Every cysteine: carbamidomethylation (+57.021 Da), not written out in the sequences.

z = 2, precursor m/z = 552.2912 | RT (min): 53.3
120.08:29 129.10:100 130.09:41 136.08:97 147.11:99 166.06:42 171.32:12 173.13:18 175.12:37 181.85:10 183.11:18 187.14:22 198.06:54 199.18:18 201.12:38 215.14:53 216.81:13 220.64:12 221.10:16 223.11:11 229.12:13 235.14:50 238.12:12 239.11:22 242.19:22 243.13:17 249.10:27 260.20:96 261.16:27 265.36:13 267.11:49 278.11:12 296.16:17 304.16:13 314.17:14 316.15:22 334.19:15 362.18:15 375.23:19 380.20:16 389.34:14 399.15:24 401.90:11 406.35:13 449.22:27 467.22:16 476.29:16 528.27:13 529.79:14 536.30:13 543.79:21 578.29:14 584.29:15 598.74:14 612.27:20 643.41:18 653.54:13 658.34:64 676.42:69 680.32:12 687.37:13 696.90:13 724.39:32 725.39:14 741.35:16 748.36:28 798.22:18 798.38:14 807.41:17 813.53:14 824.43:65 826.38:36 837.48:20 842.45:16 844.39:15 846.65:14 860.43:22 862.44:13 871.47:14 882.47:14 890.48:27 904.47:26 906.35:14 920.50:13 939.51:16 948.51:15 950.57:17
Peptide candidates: {"(fo)-HTLSYVDIK": 0.85}
Modifications: formylation on the N-terminus
Molecular formula: C50H78N12O16
Cleavages seen: 7 of 8
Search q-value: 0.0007
Precursor neutral mass: 1102.568 Da
Fragment ions: y1-H2O+ 129.10; y1+ 147.11; immonium Y 136.08; y2+ 260.20; b2+ 267.11; b1+ 166.06; y1-NH3+ 130.09; b7-H2O+ 826.38; y6+ 724.39; b2-H2O+ 249.10; b4-H2O+ 449.22; a2+ 239.11; y2-H2O+ 242.19; b5-H2O+ 612.27; y7+ 837.48; y3+ 375.23; b3+ 380.20; b4+ 467.22; b7+ 844.39; b3-H2O+ 362.18; y8-H2O+ 920.50

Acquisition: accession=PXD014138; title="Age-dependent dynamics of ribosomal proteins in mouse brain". Organism: Mus musculus. Experimental condition: strain: CD-1 IGS. Proteolysis was carried out with trypsin. Instrument | Orbitrap Fusion.